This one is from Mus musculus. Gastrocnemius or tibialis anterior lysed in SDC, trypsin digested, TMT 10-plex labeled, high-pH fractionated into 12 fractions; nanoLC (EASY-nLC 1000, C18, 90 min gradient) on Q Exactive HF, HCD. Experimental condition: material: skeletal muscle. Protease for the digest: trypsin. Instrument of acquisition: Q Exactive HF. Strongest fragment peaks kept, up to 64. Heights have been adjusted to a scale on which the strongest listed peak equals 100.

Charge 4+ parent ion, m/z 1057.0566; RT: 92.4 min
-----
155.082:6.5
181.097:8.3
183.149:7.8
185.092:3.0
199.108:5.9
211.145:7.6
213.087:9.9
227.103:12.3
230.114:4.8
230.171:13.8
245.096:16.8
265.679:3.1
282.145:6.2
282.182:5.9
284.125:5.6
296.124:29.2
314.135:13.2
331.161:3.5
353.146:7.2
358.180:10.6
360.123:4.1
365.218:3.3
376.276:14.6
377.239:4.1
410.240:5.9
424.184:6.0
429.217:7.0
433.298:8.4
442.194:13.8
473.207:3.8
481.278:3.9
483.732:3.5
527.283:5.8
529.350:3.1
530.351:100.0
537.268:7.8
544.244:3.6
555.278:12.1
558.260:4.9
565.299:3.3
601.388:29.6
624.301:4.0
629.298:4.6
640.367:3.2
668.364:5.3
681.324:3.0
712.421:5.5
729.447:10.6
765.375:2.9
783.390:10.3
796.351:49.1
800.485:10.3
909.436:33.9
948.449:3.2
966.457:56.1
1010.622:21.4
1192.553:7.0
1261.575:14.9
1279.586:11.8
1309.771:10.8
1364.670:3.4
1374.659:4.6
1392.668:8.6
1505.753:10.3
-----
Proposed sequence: (tmt)-FC(cam)SGDLGPESILPDTQLLDPM(ox)LAEAPTTPLAQAPGK(tmt) - high
Mods: a TMT 6/10/11-plex tag on the N-terminus, carbamidomethylation on C2, oxidation on M21 and a TMT 6/10/11-plex tag on K36; Elemental formula: C181[13C]8H304N42[15N]2O60S2; Calculated monoisotopic mass: 4224.1740 Da; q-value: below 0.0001; Protein match: Long-chain fatty acid transport protein 1 (Slc27a1, Q60714); Precursor neutral mass: 4224.197 Da; Residues the ladder does not order: P8-E9, P13-A25, P26-T28, P29-L30
Assignments: int(GP) = 155.082; int(PT-H2O) = 181.097; int(LP-CO) = 183.149; int(PD-CO) = 185.092; int(PT) = 199.108; int(LP) = 211.145; int(PD) = 213.087; int(PE) = 227.103; int(TQ) = 230.114; whole tag = 230.171; int(PM(ox)) = 245.096; y3^2 = 265.679; int(PLA) = 282.182; int(GPE) = 284.125; int(PES-H2O) = 296.124; int(PES) = 314.135; int(PM(ox)L) = 358.180; int(DPM(ox)) = 360.123; y1 = 376.276; b1 = 377.239; int(PLAQ) = 410.240; int(PM(ox)LA) = 429.217; y2 = 433.298; int(PDTQ) = 442.194; int(LDPM(ox)) = 473.207; int(PLAQA) = 481.278; y3 = 530.351; b2 = 537.268; int(PDTQL) = 555.278; int(PM(ox)LAE) = 558.260; y4 = 601.388; b3 = 624.301; int(PM(ox)LAEA) = 629.298; int(PDTQLL) = 668.364; b4 = 681.324; y5-NH3 = 712.421; y5 = 729.447; b5 = 796.351; y6 = 800.485; b6 = 909.436; b7-H2O = 948.449; b7 = 966.457; y8 = 1010.622; b9 = 1192.553; b10-H2O = 1261.575; b10 = 1279.586; y11 = 1309.771; a11 = 1364.670; b11-H2O = 1374.659; b11 = 1392.668; b12 = 1505.753